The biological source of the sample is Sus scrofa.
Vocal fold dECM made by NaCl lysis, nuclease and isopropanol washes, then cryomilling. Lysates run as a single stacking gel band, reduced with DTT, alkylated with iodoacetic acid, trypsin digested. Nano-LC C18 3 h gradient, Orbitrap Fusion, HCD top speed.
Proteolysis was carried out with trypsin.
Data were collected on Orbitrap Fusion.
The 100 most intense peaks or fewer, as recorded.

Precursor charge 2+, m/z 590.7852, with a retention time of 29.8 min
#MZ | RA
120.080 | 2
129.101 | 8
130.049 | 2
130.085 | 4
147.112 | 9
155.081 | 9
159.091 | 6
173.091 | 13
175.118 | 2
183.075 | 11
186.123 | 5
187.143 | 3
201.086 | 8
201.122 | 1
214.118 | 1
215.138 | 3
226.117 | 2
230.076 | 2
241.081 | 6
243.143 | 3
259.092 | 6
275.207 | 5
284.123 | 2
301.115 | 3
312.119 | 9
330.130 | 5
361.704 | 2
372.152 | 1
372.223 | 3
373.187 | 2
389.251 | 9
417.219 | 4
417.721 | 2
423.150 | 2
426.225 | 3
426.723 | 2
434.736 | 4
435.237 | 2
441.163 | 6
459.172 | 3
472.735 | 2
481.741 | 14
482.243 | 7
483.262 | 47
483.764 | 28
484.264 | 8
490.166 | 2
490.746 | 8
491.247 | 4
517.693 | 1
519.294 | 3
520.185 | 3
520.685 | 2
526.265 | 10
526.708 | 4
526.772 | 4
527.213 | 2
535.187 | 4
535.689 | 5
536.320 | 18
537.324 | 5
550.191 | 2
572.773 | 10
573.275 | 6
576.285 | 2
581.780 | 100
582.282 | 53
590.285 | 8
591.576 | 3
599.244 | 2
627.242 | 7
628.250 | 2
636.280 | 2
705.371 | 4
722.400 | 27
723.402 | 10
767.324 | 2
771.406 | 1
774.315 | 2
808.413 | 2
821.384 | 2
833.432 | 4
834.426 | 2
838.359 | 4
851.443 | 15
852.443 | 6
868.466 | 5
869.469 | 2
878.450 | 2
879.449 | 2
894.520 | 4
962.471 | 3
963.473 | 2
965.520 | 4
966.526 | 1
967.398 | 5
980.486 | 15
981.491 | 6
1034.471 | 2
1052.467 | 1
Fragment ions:
  120.080 immonium F
  129.101 y1-H2O
  130.085 y1-NH3
  147.112 y1
  159.091 immonium W
  173.091 a2
  183.075 b2-H2O
  201.086 b2
  241.081 int EE-H2O
  243.143 int NK
  259.092 int EE
  275.207 y2
  312.119 b3-H2O
  330.130 b3
  361.704 y5²⁺
  372.223 y3-NH3
  389.251 y3
  417.219 y6-H2O²⁺
  417.721 y6-H2O²⁺ isotope
  426.225 y6²⁺
  426.723 y6²⁺ isotope
  441.163 b4-H2O
  459.172 b4
  481.741 y7-H2O²⁺
  482.243 y7-H2O²⁺ isotope
  490.746 y7²⁺
  491.247 y7²⁺ isotope
  519.294 y4-NH3
  526.265 y8²⁺
  526.772 y8²⁺ isotope
  536.320 y4
  537.324 y4 isotope
  581.780 precursor-H2O²⁺
  582.282 precursor-H2O²⁺ isotope
  627.242 b5-H2O
  628.250 b5-H2O isotope
  705.371 y5-NH3
  722.400 y5
  723.402 y5 isotope
  774.315 b6-H2O
  833.432 y6-H2O
  851.443 y6
  852.443 y6 isotope
  962.471 y7-H2O
  963.473 y7-H2O isotope
  980.486 y7
  981.491 y7 isotope
Peptide: EAEEWFNKK
Conf.: confident
Runners-up: none close
Formula: C54H77N13O17; Calculated monoisotopic mass: 1179.5560 Da; Matched intensity: 66%; Order taken from the database: none